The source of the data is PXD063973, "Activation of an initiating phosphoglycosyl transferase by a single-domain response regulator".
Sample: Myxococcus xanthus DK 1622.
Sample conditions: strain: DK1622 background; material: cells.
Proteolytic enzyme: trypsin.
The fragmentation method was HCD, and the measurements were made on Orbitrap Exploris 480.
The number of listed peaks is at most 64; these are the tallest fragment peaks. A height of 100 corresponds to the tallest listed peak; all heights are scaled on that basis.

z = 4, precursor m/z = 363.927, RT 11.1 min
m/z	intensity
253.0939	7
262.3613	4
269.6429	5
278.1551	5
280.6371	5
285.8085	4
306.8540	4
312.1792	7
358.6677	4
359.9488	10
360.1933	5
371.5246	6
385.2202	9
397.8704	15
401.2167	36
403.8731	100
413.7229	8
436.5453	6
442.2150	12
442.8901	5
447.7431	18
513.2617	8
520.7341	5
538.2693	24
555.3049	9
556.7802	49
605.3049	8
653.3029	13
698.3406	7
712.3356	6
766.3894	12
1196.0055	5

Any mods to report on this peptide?
No.

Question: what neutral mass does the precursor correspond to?
Computed: 1451.679 Da. Method: (m/z − 1.00728) × 4.

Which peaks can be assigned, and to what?
253.0939: int. DH, 269.6429: y4++, 371.5246: y9+++, 401.2167: y3, 403.8731: y10+++, 442.2150: y11+++, 447.7431: y7++, 513.2617: y8++, 538.2693: y4, 556.7802: y9++, 605.3049: y10++, 653.3029: y5, 698.3406: y12++, 766.3894: y6

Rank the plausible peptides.
#1 GADPSMKIDHPER, very high